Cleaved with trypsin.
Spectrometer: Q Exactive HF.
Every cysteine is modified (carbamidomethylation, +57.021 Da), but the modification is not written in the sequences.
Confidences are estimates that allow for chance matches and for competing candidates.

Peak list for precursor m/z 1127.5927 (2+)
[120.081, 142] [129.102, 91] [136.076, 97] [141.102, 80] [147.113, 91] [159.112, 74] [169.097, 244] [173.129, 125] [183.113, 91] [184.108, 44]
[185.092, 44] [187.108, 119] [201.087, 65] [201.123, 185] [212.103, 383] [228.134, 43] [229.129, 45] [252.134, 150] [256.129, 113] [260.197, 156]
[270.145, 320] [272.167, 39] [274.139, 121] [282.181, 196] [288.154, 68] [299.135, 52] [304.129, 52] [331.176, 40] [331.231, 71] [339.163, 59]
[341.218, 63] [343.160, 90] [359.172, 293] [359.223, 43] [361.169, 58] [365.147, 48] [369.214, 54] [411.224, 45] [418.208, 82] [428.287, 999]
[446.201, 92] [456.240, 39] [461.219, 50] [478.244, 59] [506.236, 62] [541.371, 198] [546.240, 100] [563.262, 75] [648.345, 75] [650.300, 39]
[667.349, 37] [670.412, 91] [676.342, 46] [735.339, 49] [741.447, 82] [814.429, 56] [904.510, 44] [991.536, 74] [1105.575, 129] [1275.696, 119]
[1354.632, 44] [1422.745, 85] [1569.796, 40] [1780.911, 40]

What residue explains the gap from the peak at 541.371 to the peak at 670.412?
The gap is 129.041, which matches glutamate (E), residue mass 129.043.

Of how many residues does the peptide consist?
A total of 21 residues.

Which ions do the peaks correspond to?
y1+ 147.113 | y2+ 260.197 | y3+ 331.231 | y4+ 428.287 | y5+ 541.371 | y6+ 670.412 | y7+ 741.447 | y8+ 904.510 | y9+ 991.536 | y10+ 1105.575 | y12+ 1275.696 | y13+ 1422.745 | y16+ 1780.911 | b2+ 201.123 | b3+ 288.154 | y1-H2O+ 129.102 | b2-H2O+ 183.113 | b3-H2O+ 270.145 | b4-H2O+ 369.214 | b5-H2O+ 456.240 | b7-H2O+ 667.349 | a2+ 173.129 | PA-CO internal 141.102 | SV-CO internal 159.112 | PA internal 169.097 | PN-CO internal 184.108 | SP internal 185.092 | SV internal 187.108 | AE internal 201.087 | PN internal 212.103 | IN internal 228.134 | SSV-H2O internal 256.129 | SSV internal 274.139 | LPA internal 282.181 | SPN internal 299.135 | PNF internal 359.172 | SSVS internal 361.169 | NSY internal 365.147 | AELP internal 411.224 | SPNF internal 446.201 | PNFF internal 506.236 | PNFFG internal 563.262 | PNFFGI internal 676.342 | imm(F) 120.081 | imm(Y) 136.076

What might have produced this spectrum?
LSSVSPNFFGINSYAELPAIK (confidence 99%)